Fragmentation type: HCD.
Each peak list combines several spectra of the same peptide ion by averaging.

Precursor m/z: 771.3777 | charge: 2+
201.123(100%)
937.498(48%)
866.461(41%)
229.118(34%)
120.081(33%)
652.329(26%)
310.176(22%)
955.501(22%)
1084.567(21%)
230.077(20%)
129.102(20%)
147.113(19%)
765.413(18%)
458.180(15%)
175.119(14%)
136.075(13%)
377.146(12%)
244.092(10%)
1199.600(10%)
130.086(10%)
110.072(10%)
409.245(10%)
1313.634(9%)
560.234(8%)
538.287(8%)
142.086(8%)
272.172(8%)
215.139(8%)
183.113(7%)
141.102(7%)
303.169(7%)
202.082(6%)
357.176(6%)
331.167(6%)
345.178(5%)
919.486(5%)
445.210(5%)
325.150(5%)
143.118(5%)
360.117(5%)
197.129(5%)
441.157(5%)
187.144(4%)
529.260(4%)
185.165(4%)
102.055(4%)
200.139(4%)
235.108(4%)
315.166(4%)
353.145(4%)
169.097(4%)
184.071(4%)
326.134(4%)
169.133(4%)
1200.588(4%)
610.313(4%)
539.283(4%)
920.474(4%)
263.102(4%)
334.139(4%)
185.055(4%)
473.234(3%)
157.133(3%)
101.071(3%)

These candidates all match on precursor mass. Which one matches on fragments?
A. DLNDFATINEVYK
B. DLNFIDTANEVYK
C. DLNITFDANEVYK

DLNDFATINEVYK (A).

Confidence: firm
Peak annotations:
  102.055 immonium E
  120.081 immonium F
  129.102 y(1)-H2O
  130.086 y(1)-NH3
  136.075 immonium Y
  147.113 y(1)
  187.144 internal TI-CO
  197.129 internal TI-H2O
  201.123 a(2)
  202.082 internal ND-CO
  215.139 internal TI
  229.118 b(2)
  230.077 internal ND
  235.108 internal DF-CO
  244.092 internal NE
  263.102 internal DF
  310.176 y(2)
  315.166 a(3)
  325.150 b(3)-H2O
  326.134 b(3)-NH3
  334.139 internal DFA
  357.176 internal INE
  377.146 internal NDF
  409.245 y(3)
  441.157 b(4)-NH3
  538.287 y(4)
  539.283 y(4) isotope
  652.329 y(5)
  765.413 y(6)
  866.461 y(7)
  919.486 y(8)-H2O
  920.474 y(8)-NH3
  937.498 y(8)
  1084.567 y(9)
  1199.600 y(10)
  1200.588 y(10) isotope
  1313.634 y(11)